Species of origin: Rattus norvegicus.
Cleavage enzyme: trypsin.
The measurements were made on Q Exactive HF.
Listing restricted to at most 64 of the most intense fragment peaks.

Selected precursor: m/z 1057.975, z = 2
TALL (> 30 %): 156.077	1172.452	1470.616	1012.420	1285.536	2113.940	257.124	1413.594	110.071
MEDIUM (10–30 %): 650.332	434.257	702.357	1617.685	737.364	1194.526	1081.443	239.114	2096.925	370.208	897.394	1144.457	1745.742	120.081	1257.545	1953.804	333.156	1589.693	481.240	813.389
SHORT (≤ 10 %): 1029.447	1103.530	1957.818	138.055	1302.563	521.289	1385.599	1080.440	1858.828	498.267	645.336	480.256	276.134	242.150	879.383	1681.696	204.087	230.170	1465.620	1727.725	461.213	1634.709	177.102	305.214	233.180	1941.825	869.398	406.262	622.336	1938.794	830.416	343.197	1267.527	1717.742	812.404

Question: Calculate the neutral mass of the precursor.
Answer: (m/z − 1.00728) × 2 = 2113.935 Da.

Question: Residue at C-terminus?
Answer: Histidine [H].

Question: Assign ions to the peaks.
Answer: immonium H = 110.071, immonium F = 120.081, y1+ = 156.077, y2-H2O+ = 239.114, int(LQ) = 242.150, y2+ = 257.124, int(FQ) = 276.134, cleaved tag = 305.214, int(QGF) = 333.156, int(QLT) = 343.197, y3+ = 370.208, a1+ = 406.262, b1+ = 434.257, int(QGFQ) = 461.213, y4-H2O+ = 480.256, y4-NH3+ = 481.240, y4+ = 498.267, b2+ = 521.289, a3+ = 622.336, y5+ = 645.336, b3+ = 650.332, y6+ = 702.357, b4+ = 737.364, y7-H2O+ = 812.404, y7-NH3+ = 813.389, y7+ = 830.416, a5+ = 869.398, b5-H2O+ = 879.383, b5+ = 897.394, b6+ = 1012.420, y9+ = 1103.530, a7+ = 1144.457, b7+ = 1172.452, a8+ = 1257.545, b8-H2O+ = 1267.527, b8+ = 1285.536, a9+ = 1385.599, b9+ = 1413.594, y12+ = 1465.620, b10+ = 1470.616, a11+ = 1589.693, b11+ = 1617.685, y14+ = 1681.696, a12+ = 1717.742, b12-H2O+ = 1727.725, b12+ = 1745.742, b13+ = 1858.828

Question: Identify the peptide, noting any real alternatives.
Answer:
- (+304.21)-ESESC(+57.02)DC(+57.02)LQGFQLTH - very high, 99%

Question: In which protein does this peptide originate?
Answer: Tubulin beta-2A chain (Tubb2a, P85108), residues 123 to 137 (not unique: other genes encoding it, 2).

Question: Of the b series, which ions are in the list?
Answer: b1, b2, b3, b4, b5, b6, b7, b8, b9, b10, b11, b12 and b13.